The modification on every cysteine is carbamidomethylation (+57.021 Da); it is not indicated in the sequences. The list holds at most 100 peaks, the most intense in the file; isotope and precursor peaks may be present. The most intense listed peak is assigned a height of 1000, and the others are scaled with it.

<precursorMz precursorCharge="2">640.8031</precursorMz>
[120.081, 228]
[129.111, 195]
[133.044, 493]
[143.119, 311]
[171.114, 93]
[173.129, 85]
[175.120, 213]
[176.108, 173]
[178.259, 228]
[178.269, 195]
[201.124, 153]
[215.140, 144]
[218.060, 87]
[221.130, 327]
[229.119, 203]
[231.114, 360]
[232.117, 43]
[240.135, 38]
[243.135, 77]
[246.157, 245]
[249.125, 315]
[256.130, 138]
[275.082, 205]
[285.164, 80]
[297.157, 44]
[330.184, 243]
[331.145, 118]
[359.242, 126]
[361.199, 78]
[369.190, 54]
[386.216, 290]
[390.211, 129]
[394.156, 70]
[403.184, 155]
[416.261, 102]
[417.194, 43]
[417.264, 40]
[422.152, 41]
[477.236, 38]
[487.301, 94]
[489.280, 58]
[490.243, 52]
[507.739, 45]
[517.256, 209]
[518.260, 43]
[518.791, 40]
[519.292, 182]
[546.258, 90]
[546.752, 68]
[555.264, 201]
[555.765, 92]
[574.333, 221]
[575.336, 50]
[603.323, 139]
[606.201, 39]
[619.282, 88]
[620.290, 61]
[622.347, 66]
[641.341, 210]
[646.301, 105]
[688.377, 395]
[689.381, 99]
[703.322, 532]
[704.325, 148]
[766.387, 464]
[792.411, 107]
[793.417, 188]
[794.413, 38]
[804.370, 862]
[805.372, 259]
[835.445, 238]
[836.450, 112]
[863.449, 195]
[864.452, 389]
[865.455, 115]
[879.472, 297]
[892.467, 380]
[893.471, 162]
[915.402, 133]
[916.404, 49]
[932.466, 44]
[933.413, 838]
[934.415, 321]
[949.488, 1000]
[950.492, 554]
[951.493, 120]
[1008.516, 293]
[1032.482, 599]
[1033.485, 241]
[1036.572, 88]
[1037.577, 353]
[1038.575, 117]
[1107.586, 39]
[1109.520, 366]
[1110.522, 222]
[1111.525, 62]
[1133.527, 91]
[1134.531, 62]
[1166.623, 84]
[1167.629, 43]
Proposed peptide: FTVETGEMPNR, 0.99
Modifications: none
Molecular formula: C54H85N15O19S
Precursor error: +3.9 ppm
Intensity explained: 35%
Cleavages seen: 9 of 10
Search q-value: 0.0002
Precursor neutral mass: 1279.592 Da
Labelled peaks: 804.370 = y7; 933.413 = y8; 1032.482 = y9; 703.322 = y6; 231.114 = b2-H2O; 221.130 = a2; 934.415 = y8 isotope; 249.125 = b2; 386.216 = y3; 805.372 = y7 isotope; 330.184 = b3-H2O; 1033.485 = y9 isotope; 120.081 = immonium F; 175.120 = y1; 517.256 = y4; 704.325 = y6 isotope; 915.402 = y8-H2O; 646.301 = y5; 1133.527 = y10; 1134.531 = y10 isotope; 369.190 = y3-NH3; 916.404 = y8-H2O isotope; 507.739 = y9-H2O++; 518.260 = y4 isotope; 232.117 = b2-H2O isotope; 477.236 = b4
Likely interfering peptide: GLCGGFNSQIAR (2+), giving 171.114 = b2; 246.157 = y2; 331.145 = b3; 359.242 = y3; 487.301 = y4; 574.333 = y5; 688.377 = y6; 835.445 = y7; 892.467 = y8; 949.488 = y9; 1109.520 = y10

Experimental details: The origin of the sample is Rhizobium etli CFN 42. Enzyme: trypsin. How were the spectra acquired? On LTQ, using HCD.